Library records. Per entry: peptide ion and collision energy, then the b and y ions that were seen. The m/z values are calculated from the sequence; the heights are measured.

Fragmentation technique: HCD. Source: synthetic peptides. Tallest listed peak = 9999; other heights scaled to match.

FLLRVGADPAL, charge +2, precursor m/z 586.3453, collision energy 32
	132.102,635 y1
	203.139,278 y2
	261.160,604 b2
	300.192,1867 y3
	374.244,53 b3
	415.219,202 y4
	436.753,769 b8^2
	485.279,558 b9^2
	520.798,95 b10^2
	530.345,444 b4
	629.413,223 b5
	642.346,55 y7
	686.435,151 b6
	757.472,740 b7
	798.447,282 y8
	872.499,9999 b8
	911.531,1153 y9
	969.552,260 b9
	1024.615,166 y10
	1040.589,1612 b10

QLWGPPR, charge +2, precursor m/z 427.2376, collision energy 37
	175.119,2008 y1
	242.150,498 b2
	272.172,1222 y2
	369.224,2722 y3
	426.246,9999 y4
	428.229,132 b3
	612.325,8139 y5
	725.409,812 y6

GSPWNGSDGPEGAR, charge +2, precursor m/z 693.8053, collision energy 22
	145.061,25 b2
	175.119,85 y1
	242.114,72 b3
	246.156,16 y2
	303.178,186 y3
	428.193,151 b4
	529.273,109 y5
	542.236,280 b5
	573.252,26 y11^2
	586.294,530 y6
	599.257,68 b6
	621.779,9999 y12^2
	665.295,198 y13^2
	686.289,29 b7
	701.321,293 y7
	788.353,346 y8
	801.316,111 b8
	845.375,1055 y9
	959.418,1030 y10
	1084.433,49 b11
	1145.497,345 y11
	1212.492,60 b13
	1242.550,102 y12